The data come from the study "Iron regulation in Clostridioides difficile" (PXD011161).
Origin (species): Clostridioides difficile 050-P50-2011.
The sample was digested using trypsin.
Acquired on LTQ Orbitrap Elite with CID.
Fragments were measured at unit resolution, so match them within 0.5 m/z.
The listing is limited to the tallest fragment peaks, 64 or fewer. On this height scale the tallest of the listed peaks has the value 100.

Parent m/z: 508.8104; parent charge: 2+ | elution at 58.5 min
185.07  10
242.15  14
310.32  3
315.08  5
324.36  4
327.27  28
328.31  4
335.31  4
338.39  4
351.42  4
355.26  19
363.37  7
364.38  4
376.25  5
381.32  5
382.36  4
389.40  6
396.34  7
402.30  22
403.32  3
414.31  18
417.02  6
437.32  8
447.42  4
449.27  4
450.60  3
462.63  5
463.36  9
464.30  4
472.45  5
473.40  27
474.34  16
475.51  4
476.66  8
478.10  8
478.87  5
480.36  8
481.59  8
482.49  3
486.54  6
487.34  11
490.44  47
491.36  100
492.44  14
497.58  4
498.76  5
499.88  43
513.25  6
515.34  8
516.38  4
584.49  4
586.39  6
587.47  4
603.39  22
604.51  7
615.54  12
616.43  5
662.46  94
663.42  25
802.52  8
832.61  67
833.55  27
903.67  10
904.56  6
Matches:
1) IAGLFIPTGK, probability 0.99
Mods: none
Precursor error: -0.4 ppm
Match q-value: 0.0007
Marked peaks:
ion	m/z
b2	185.07
b3	242.15
a4	327.27
b4	355.26
y4	402.30
y4 isotope	403.32
parent-H2O++	499.88
y5	515.34
y5 isotope	516.38
b6	615.54
b6 isotope	616.43
y6	662.46
y6 isotope	663.42
y8	832.61
y8 isotope	833.55
y9	903.67
y9 isotope	904.56